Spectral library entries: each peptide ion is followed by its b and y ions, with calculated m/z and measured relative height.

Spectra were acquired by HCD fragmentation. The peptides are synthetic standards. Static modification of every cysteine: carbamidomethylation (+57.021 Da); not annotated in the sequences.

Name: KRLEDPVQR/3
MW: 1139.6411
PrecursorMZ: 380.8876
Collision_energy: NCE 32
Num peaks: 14
175.119 63 y(1)
250.153 19 y(4) 2+
285.203 4 b(2)
303.178 71 y(2)
321.682 11 b(5) 2+
370.208 7 b(6) 2+
398.287 2 b(3)
402.246 52 y(3)
499.299 100 y(4)
506.780 5 y(8) 2+
527.330 20 b(4)
614.326 3 y(5)
642.357 25 b(5)
739.410 4 b(6)

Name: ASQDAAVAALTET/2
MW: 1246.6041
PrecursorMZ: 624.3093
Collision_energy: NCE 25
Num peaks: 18
120.066 61 y(1)
159.076 14 b(2)
249.108 54 y(2)
287.135 11 b(3)
350.156 82 y(3)
402.162 39 b(4)
463.240 45 y(4)
473.199 48 b(5)
534.277 41 y(5)
544.236 93 b(6)
605.314 66 y(6)
643.305 100 b(7)
704.383 43 y(7)
714.342 55 b(8)
775.420 16 y(8)
785.379 88 b(9)
898.463 45 b(10)
999.511 16 b(11)

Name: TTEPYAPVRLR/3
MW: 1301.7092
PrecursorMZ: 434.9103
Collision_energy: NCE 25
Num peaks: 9
175.119 1 y(1)
203.103 11 b(2)
320.716 4 y(5) 2+
356.235 4 y(6) 2+
437.767 7 y(7) 2+
486.293 100 y(8) 2+
550.814 43 y(9) 2+
601.338 9 y(10) 2+
640.425 1 y(5)

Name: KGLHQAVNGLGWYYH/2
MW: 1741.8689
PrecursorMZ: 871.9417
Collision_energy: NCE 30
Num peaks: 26
156.077 100 y(1)
299.208 1 b(3)
319.140 18 y(2)
436.267 7 b(4)
482.203 8 y(3)
538.304 3 b(11) 2+
564.325 4 b(5)
631.344 5 b(12) 2+
635.362 3 b(6)
668.283 2 y(4)
712.875 5 b(13) 2+
722.841 3 y(12) 2+
725.304 4 y(5)
734.431 4 b(7)
838.388 1 y(6)
848.474 3 b(8)
895.410 2 y(7)
1009.453 2 y(8)
1018.579 4 b(10)
1075.601 4 b(11)
1108.521 2 y(9)
1179.558 3 y(10)
1261.680 4 b(12)
1307.617 1 y(11)
1424.743 2 b(13)
1587.807 2 b(14)

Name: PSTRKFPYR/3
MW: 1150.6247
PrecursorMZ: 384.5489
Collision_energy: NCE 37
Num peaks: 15
175.119 83 y(1)
185.092 2 b(2)
218.121 4 y(3) 2+
285.672 2 b(5) 2+
338.182 11 y(2)
355.703 3 y(5) 2+
359.206 5 b(6) 2+
433.753 5 y(6) 2+
435.235 64 y(3)
484.277 12 y(7) 2+
527.793 100 y(8) 2+
570.336 4 b(5)
582.303 36 y(4)
710.398 34 y(5)
717.404 3 b(6)

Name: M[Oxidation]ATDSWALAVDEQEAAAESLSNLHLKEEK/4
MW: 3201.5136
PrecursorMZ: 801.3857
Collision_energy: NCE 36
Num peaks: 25
147.113 16 y(1)
219.080 17 b(2)
276.155 17 y(2)
405.198 31 y(3)
522.186 9 b(5)
533.293 39 y(4)
646.377 39 y(5)
649.359 10 y(11) 2+
749.399 42 y(13) 2+
779.303 100 b(7)
783.436 42 y(6)
784.918 26 y(14) 2+
820.436 17 y(15) 2+
892.387 25 b(8)
896.520 17 y(7)
933.448 14 b(26) 3+
1010.563 13 y(8)
1013.508 11 y(18) 2+
1071.021 16 y(19) 2+
1097.595 44 y(9)
1210.679 11 y(10)
1297.711 41 y(11)
1426.754 10 y(12)
1497.791 39 y(13)
1568.828 28 y(14)

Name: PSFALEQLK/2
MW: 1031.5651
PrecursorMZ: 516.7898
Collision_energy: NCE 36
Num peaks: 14
147.113 32 y(1)
185.092 89 b(2)
260.197 34 y(2)
332.160 25 b(3)
388.255 42 y(3)
403.198 32 b(4)
516.282 13 b(5)
517.298 60 y(4)
630.382 55 y(5)
645.324 9 b(6)
701.419 78 y(6)
773.383 6 b(7)
848.488 61 y(7)
935.520 100 y(8)

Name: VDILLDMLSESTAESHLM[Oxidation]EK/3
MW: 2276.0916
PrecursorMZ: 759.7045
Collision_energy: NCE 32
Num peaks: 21
147.113 10 y(1)
215.103 50 b(2)
328.187 100 b(3)
423.191 25 y(3)
441.271 24 b(4)
536.275 13 y(4)
574.766 15 y(10) 2+
673.334 19 y(5)
682.804 38 y(12) 2+
739.346 19 y(13) 2+
760.366 23 y(6)
804.866 17 y(14) 2+
862.379 43 y(15) 2+
889.408 31 y(7)
918.921 36 y(16) 2+
960.445 33 y(8)
1061.493 21 y(9)
1148.525 47 y(10)
1277.568 18 y(11)
1364.600 67 y(12)
1477.684 19 y(13)

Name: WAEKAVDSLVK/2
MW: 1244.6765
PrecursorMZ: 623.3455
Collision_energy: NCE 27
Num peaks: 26
147.113 81 y(1)
246.181 51 y(2)
258.124 72 b(2)
359.265 5 y(3)
387.166 47 b(3)
400.701 1 b(7) 2+
430.266 14 y(8) 2+
444.217 8 b(8) 2+
446.297 91 y(4)
494.787 54 y(9) 2+
500.759 9 b(9) 2+
515.261 17 b(4)
530.306 81 y(10) 2+
550.293 3 b(10) 2+
561.324 29 y(5)
586.298 21 b(5)
660.393 47 y(6)
685.367 16 b(6)
731.430 100 y(7)
800.394 47 b(7)
859.525 53 y(8)
887.426 16 b(8)
988.567 67 y(9)
1000.510 46 b(9)
1059.604 27 y(10)
1099.578 36 b(10)